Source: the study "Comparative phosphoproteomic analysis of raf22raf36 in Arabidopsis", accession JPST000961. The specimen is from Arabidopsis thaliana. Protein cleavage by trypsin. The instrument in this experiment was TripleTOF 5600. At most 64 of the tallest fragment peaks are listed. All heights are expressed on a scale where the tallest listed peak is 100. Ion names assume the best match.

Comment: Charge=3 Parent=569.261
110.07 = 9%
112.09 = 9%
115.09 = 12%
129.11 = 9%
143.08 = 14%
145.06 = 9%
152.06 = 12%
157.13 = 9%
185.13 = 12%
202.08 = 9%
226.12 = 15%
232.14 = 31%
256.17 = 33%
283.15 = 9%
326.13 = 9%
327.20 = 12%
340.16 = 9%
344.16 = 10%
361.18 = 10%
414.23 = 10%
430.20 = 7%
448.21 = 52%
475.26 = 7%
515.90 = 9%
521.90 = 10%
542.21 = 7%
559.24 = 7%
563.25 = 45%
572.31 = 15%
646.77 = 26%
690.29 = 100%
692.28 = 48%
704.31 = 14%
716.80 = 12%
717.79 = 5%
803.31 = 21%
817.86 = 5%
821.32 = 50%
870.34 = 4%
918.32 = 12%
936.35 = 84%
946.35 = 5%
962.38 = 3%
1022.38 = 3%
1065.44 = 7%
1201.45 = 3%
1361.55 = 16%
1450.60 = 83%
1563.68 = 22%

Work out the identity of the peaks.
  115.09 a2
  143.08 b2
  145.06 internal SG
  202.08 internal SGG
  232.14 y2
  256.17 b3
  327.20 b4
  361.18 y3
  414.23 b5
  430.20 y4-18
  448.21 y4
  521.90 y15(3+)
  646.77 y12(2+)
  690.29 y13(2+)
  692.28 y6
  716.80 y14-18(2+)
  803.31 y7-18
  817.86 y16(2+)
  821.32 y7
  936.35 y8
  1361.55 y13-18
  1450.60 y14
  1563.68 y15

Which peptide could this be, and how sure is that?
AALASGGNKDEEDSEGR
Est. probability: 0.99